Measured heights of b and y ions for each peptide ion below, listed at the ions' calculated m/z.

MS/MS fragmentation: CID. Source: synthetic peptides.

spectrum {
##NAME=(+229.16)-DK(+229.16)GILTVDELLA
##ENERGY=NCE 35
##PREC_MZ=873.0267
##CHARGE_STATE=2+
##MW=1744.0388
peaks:
345.197 (rel. int. 0.030) = b1;
543.850 (rel. int. 0.050) = b6(2+);
593.384 (rel. int. 0.070) = b7(2+);
650.897 (rel. int. 0.600) = b8(2+);
702.455 (rel. int. 0.010) = b2;
715.419 (rel. int. 0.820) = b9(2+);
759.477 (rel. int. 0.010) = b3;
771.961 (rel. int. 1.000) = b10(2+);
828.503 (rel. int. 0.620) = b11(2+);
985.645 (rel. int. 0.030) = b5;
1086.692 (rel. int. 0.010) = b6;
1185.761 (rel. int. 0.020) = b7;
1300.788 (rel. int. 0.010) = b8;
1400.856 (rel. int. 0.030) = y11;
1429.830 (rel. int. 0.010) = b9
}

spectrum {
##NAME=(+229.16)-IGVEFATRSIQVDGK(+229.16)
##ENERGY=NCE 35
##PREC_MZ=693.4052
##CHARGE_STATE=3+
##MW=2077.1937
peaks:
343.254 (rel. int. 0.060) = b1;
376.276 (rel. int. 0.060) = y1;
400.276 (rel. int. 0.040) = b2;
433.297 (rel. int. 0.500) = y2;
499.344 (rel. int. 0.050) = b3;
548.324 (rel. int. 0.100) = y3;
552.324 (rel. int. 0.070) = b8(2+);
566.338 (rel. int. 0.020) = y8(2+);
595.840 (rel. int. 0.050) = b9(2+);
616.862 (rel. int. 0.040) = y9(2+);
628.387 (rel. int. 0.140) = b4;
647.393 (rel. int. 0.080) = y4;
652.382 (rel. int. 0.060) = b10(2+);
716.411 (rel. int. 0.110) = b11(2+);
725.914 (rel. int. 0.140) = y11(2+);
765.946 (rel. int. 0.070) = b12(2+);
775.451 (rel. int. 0.100) = y5;
790.436 (rel. int. 0.100) = y12(2+);
823.459 (rel. int. 1.000) = b13(2+);
839.970 (rel. int. 0.020) = y13(2+);
846.492 (rel. int. 0.080) = b6;
851.970 (rel. int. 0.020) = b14(2+);
868.481 (rel. int. 0.430) = y14(2+);
888.535 (rel. int. 0.040) = y6;
947.540 (rel. int. 0.030) = b7;
975.567 (rel. int. 0.050) = y7;
1303.757 (rel. int. 0.050) = b10
}

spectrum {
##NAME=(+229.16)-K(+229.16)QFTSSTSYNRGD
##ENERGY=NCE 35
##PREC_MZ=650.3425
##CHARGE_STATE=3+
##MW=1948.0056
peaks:
231.109 (rel. int. 0.061) = y4(2+);
294.218 (rel. int. 0.182) = b1(2+);
347.167 (rel. int. 0.030) = y3;
358.247 (rel. int. 0.364) = b2(2+);
431.781 (rel. int. 0.454) = b3(2+);
461.210 (rel. int. 0.121) = y4;
482.305 (rel. int. 0.576) = b4(2+);
525.821 (rel. int. 0.364) = b5(2+);
544.236 (rel. int. 0.061) = y10(2+);
569.337 (rel. int. 0.515) = b6(2+);
587.428 (rel. int. 1.000) = b1;
617.770 (rel. int. 0.212) = y11(2+);
619.861 (rel. int. 0.697) = b7(2+);
624.274 (rel. int. 0.303) = y5;
663.377 (rel. int. 0.424) = b8(2+);
711.306 (rel. int. 0.333) = y6;
715.487 (rel. int. 0.061) = b2;
744.909 (rel. int. 0.242) = b9(2+);
801.930 (rel. int. 0.818) = b10(2+);
812.353 (rel. int. 0.303) = y7;
862.555 (rel. int. 0.061) = b3;
879.981 (rel. int. 0.091) = b11(2+);
899.385 (rel. int. 0.515) = y8;
986.417 (rel. int. 0.394) = y9;
1087.465 (rel. int. 0.333) = y10;
1234.533 (rel. int. 0.121) = y11;
1362.592 (rel. int. 0.091) = y12
}

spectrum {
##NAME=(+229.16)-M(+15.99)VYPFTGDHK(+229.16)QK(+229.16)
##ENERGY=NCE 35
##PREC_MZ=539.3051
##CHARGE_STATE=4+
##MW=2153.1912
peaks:
333.555 (rel. int. 0.698) = y4(3+);
371.898 (rel. int. 0.057) = y5(3+);
376.276 (rel. int. 0.170) = y1;
377.206 (rel. int. 0.132) = b1;
390.905 (rel. int. 0.170) = y6(3+);
424.587 (rel. int. 0.472) = y7(3+);
431.300 (rel. int. 0.377) = y3(2+);
473.610 (rel. int. 0.038) = y8(3+);
476.274 (rel. int. 0.509) = b2;
499.829 (rel. int. 0.547) = y4(2+);
504.334 (rel. int. 0.264) = y2;
505.961 (rel. int. 0.830) = y9(3+);
550.962 (rel. int. 0.151) = b10(3+);
557.343 (rel. int. 0.132) = y5(2+);
560.315 (rel. int. 0.094) = y10(3+);
585.853 (rel. int. 0.660) = y6(2+);
593.648 (rel. int. 0.132) = b11(3+);
636.377 (rel. int. 0.755) = y7(2+);
639.337 (rel. int. 0.717) = b3;
647.310 (rel. int. 0.132) = b9(2+);
709.911 (rel. int. 0.396) = y8(2+);
758.438 (rel. int. 1.000) = y9(2+);
883.459 (rel. int. 0.113) = b5;
889.504 (rel. int. 0.038) = y11(2+);
984.506 (rel. int. 0.019) = b6;
1156.555 (rel. int. 0.076) = b8
}

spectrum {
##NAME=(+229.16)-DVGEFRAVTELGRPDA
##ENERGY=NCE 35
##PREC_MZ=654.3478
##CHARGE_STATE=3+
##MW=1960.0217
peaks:
302.135 (rel. int. 0.045) = y3;
345.197 (rel. int. 0.101) = b1;
444.266 (rel. int. 0.045) = b2;
458.236 (rel. int. 0.022) = y4;
467.253 (rel. int. 0.112) = b6(2+);
501.287 (rel. int. 0.079) = b3;
502.772 (rel. int. 0.034) = b7(2+);
515.257 (rel. int. 0.090) = y5;
552.306 (rel. int. 0.022) = b8(2+);
592.823 (rel. int. 0.090) = y11(2+);
602.830 (rel. int. 0.101) = b9(2+);
628.341 (rel. int. 0.124) = y6;
630.330 (rel. int. 0.955) = b4;
666.357 (rel. int. 1.000) = y12(2+);
667.351 (rel. int. 0.348) = b10(2+);
723.893 (rel. int. 0.090) = b11(2+);
752.404 (rel. int. 0.045) = b12(2+);
757.384 (rel. int. 0.045) = y7;
759.389 (rel. int. 0.045) = y14(2+);
777.398 (rel. int. 0.034) = b5;
808.923 (rel. int. 0.281) = y15(2+);
830.454 (rel. int. 0.022) = b13(2+);
858.432 (rel. int. 0.124) = y8;
957.500 (rel. int. 0.045) = y9;
1028.537 (rel. int. 0.079) = y10
}

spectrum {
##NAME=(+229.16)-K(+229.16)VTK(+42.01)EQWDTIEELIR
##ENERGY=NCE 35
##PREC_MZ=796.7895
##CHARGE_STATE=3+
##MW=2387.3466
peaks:
288.203 (rel. int. 0.010) = y2;
294.218 (rel. int. 0.020) = b1(2+);
330.190 (rel. int. 0.030) = y5(2+);
343.752 (rel. int. 0.050) = b2(2+);
394.276 (rel. int. 0.060) = b3(2+);
401.287 (rel. int. 0.080) = y3;
479.328 (rel. int. 0.140) = b4(2+);
530.330 (rel. int. 0.220) = y4;
543.850 (rel. int. 0.510) = b5(2+);
587.428 (rel. int. 0.090) = b1;
607.879 (rel. int. 0.800) = b6(2+);
659.372 (rel. int. 0.150) = y5;
686.497 (rel. int. 0.190) = b2;
700.919 (rel. int. 0.210) = b7(2+);
758.432 (rel. int. 1.000) = b8(2+);
772.456 (rel. int. 0.120) = y6;
787.544 (rel. int. 0.050) = b3;
801.412 (rel. int. 0.020) = y12(2+);
808.956 (rel. int. 0.180) = b9(2+);
851.936 (rel. int. 0.050) = y13(2+);
865.498 (rel. int. 0.130) = b10(2+);
873.504 (rel. int. 0.510) = y7;
930.019 (rel. int. 0.190) = b11(2+);
957.650 (rel. int. 0.060) = b4;
988.531 (rel. int. 0.400) = y8;
994.541 (rel. int. 0.370) = b12(2+);
1051.083 (rel. int. 0.080) = b13(2+);
1086.692 (rel. int. 0.100) = b5;
1107.625 (rel. int. 0.130) = b14(2+);
1174.610 (rel. int. 0.240) = y9;
1214.751 (rel. int. 0.050) = b6;
1302.669 (rel. int. 0.080) = y10;
1431.711 (rel. int. 0.050) = y11;
1601.817 (rel. int. 0.010) = y12;
1702.865 (rel. int. 0.020) = y13
}

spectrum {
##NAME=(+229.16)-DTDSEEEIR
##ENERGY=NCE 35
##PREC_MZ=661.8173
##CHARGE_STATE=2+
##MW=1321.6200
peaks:
273.648 (rel. int. 0.030) = y4(2+);
288.203 (rel. int. 0.650) = y2;
345.197 (rel. int. 0.140) = b1;
417.246 (rel. int. 0.140) = y3;
446.245 (rel. int. 0.040) = b2;
489.722 (rel. int. 0.020) = y8(2+);
546.288 (rel. int. 0.290) = y4;
561.272 (rel. int. 1.000) = b3;
648.304 (rel. int. 0.070) = b4;
675.331 (rel. int. 0.020) = y5;
762.363 (rel. int. 0.870) = y6;
777.346 (rel. int. 0.350) = b5;
877.390 (rel. int. 0.050) = y7;
906.389 (rel. int. 0.360) = b6;
978.437 (rel. int. 0.180) = y8;
1035.432 (rel. int. 0.960) = b7;
1148.516 (rel. int. 0.140) = b8
}

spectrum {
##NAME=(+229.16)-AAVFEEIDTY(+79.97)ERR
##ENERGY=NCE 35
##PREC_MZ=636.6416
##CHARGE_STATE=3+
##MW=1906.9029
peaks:
230.635 (rel. int. 0.080) = y3(2+);
301.207 (rel. int. 0.050) = b1;
331.220 (rel. int. 0.120) = y2;
352.150 (rel. int. 0.030) = y4(2+);
372.244 (rel. int. 0.140) = b2;
402.674 (rel. int. 0.750) = y5(2+);
460.263 (rel. int. 0.190) = y3;
471.313 (rel. int. 0.410) = b3;
516.729 (rel. int. 0.270) = y7(2+);
581.250 (rel. int. 0.100) = y8(2+);
618.381 (rel. int. 0.430) = b4;
645.772 (rel. int. 0.020) = y9(2+);
703.292 (rel. int. 0.210) = y4;
719.306 (rel. int. 0.080) = y10(2+);
747.424 (rel. int. 0.480) = b5;
768.840 (rel. int. 0.030) = y11(2+);
804.340 (rel. int. 0.340) = y5;
867.403 (rel. int. 0.240) = b12(2+);
876.466 (rel. int. 1.000) = b6;
919.367 (rel. int. 0.460) = y6;
989.551 (rel. int. 0.110) = b7;
1032.451 (rel. int. 0.080) = y7;
1104.578 (rel. int. 0.290) = b8;
1161.494 (rel. int. 0.020) = y8;
1577.697 (rel. int. 0.030) = b11
}